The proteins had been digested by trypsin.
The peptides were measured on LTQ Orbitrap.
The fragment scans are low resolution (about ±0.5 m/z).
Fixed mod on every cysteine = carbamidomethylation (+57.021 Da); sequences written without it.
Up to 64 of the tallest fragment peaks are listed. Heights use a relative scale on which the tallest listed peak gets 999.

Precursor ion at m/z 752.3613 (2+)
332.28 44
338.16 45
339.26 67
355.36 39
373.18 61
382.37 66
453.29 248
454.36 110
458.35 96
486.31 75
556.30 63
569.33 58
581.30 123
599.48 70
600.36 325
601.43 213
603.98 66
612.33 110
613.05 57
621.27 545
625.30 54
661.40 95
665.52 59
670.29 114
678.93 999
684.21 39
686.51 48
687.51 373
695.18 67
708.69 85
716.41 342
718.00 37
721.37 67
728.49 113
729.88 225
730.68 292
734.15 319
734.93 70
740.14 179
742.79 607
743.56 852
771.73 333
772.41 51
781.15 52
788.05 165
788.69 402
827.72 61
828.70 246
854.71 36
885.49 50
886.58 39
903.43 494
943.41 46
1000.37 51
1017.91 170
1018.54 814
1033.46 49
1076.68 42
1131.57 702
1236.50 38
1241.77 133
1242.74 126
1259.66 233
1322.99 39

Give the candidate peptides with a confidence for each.
FPQLDDTSFANSR(+6.02)
Assignment confidence: secure
Could also be: none found

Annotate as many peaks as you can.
[(355.36, "b3-H2O"), (373.18, "b3"), (382.37, "y3"), (453.29, "y4"), (458.35, "a4"), (486.31, "b4"), (600.36, "y5"), (678.93, "y12 2+"), (687.51, "y6"), (716.41, "b6"), (743.56, "prec-H2O 2+"), (885.49, "y8-H2O"), (903.43, "y8"), (1018.54, "y9"), (1033.46, "b9-H2O"), (1131.57, "y10"), (1236.50, "b11"), (1259.66, "y11")]

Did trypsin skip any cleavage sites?
No missed cleavages.

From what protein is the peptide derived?
Fatty acid synthase (Fasn, P19096), residues 1705 to 1717.